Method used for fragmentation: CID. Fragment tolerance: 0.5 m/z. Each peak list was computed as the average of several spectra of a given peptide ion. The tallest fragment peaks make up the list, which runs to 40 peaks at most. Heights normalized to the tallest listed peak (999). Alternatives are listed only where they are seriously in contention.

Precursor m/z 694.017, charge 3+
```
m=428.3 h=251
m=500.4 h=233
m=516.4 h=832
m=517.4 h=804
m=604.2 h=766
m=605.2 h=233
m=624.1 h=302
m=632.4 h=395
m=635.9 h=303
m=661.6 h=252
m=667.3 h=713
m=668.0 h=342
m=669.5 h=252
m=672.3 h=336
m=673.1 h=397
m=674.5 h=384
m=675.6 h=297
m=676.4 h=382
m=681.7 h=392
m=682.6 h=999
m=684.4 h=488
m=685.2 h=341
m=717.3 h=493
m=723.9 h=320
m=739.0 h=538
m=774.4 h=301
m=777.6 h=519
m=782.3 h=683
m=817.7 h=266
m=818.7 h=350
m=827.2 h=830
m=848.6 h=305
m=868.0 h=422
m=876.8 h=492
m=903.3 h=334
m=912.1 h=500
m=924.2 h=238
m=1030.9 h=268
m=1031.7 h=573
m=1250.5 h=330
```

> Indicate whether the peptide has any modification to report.
Yes (carbamidomethylation on C7).

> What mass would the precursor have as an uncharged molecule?
In daltons, 2079.029, from (m/z − 1.00728) × 3.

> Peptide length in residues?
20 residues long.

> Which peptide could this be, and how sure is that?
- GTVAVVC(+57.02)EVDGYLLSGQGQK: firm, 99%

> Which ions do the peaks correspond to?
- b13++, 682.6
- y15++, 827.2
- y6+, 604.2
- b15++, 782.3
- b14++, 739.0
- y14++, 777.6
- y17++, 912.1
- y7+, 717.3
- y16++, 876.8
- b18++, 903.3
- b12+, 1250.5
- y15-H2O++, 817.7
- b5+, 428.3
- y6+ isotope, 605.2

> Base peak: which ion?
At m/z 682.6 the ion is b13++, which denotes the first 13 residues (GTVAVVCEVDGYL), charge 2+.

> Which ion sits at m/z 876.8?
At m/z 876.8: y16++, corresponding to the last 16 residues (VVCEVDGYLLSGQGQK), charge 2+.